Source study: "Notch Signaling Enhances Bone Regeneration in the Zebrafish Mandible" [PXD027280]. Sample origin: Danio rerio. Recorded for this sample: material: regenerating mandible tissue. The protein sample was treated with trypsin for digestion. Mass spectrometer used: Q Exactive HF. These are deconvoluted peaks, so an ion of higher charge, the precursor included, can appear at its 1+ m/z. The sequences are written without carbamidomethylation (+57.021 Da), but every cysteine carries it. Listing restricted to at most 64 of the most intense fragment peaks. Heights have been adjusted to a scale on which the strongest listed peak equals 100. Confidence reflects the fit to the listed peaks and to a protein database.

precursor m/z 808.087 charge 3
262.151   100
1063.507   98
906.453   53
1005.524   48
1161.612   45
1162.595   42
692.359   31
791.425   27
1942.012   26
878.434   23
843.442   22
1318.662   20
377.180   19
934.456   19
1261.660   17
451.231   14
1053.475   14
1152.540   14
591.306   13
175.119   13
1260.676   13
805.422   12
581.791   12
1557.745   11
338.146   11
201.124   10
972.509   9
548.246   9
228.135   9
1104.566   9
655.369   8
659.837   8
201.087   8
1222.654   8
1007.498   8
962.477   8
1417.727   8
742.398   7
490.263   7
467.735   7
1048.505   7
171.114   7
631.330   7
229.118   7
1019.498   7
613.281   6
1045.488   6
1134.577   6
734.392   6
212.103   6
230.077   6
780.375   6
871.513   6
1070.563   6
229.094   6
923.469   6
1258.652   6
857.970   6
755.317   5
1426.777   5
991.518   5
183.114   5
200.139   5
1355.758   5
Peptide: EAHIPSVAEEVVGVVDVTTLN(deam)SR, probability 95%
Modifications: deamidation on N21 | Elemental formula: C104H172N28O38 | Monoisotopic mass: 2421.2387 Da | Matched intensity: 65% | Bond coverage: 19 of 22 | Order not shown by the fragments: E1-A2, P5-V7
Annotated peaks:
262.151   100 <y(2)>
1063.507   98 <b(10)>
906.453   53 <y(8)>
1005.524   48 <y(9)>
1161.612   45 <y(11)>
1162.595   42 <none>
692.359   31 <y(6)>
791.425   27 <y(7)>
1942.012   26 <none>
878.434   23 <none>
843.442   22 <none>
1318.662   20 <b(13)>
377.180   19 <y(3)>
934.456   19 <b(9)>
1261.660   17 <none>
451.231   14 <b(4)>
1053.475   14 <none>
1152.540   14 <none>
591.306   13 <y(5)>
175.119   13 <y(1)>
1260.676   13 <y(12)>
805.422   12 <b(8)>
581.791   12 <b(11)++>
1557.745   11 <none>
338.146   11 <b(3)>
201.124   10 <internal VT>
972.509   9 <none>
548.246   9 <none>
228.135   9 <none>
1104.566   9 <none>
655.369   8 <none>
659.837   8 <b(13)++>
201.087   8 <b(2)>
1222.654   8 <none>
1007.498   8 <none>
962.477   8 <none>
1417.727   8 <b(14)>
742.398   7 <none>
490.263   7 <y(4)>
467.735   7 <b(9)++>
1048.505   7 <none>
171.114   7 <internal VA>
631.330   7 <b(12)++>
229.118   7 <internal EV>
1019.498   7 <none>
613.281   6 <internal PSVAEE>
1045.488   6 <b(10)-H2O>
1134.577   6 <none>
734.392   6 <b(7)>
212.103   6 <none>
230.077   6 <none>
780.375   6 <none>
871.513   6 <none>
1070.563   6 <none>
229.094   6 <none>
923.469   6 <none>
1258.652   6 <none>
857.970   6 <none>
755.317   5 <none>
1426.777   5 <none>
991.518   5 <none>
183.114   5 <internal VT-H2O>
200.139   5 <none>
1355.758   5 <none>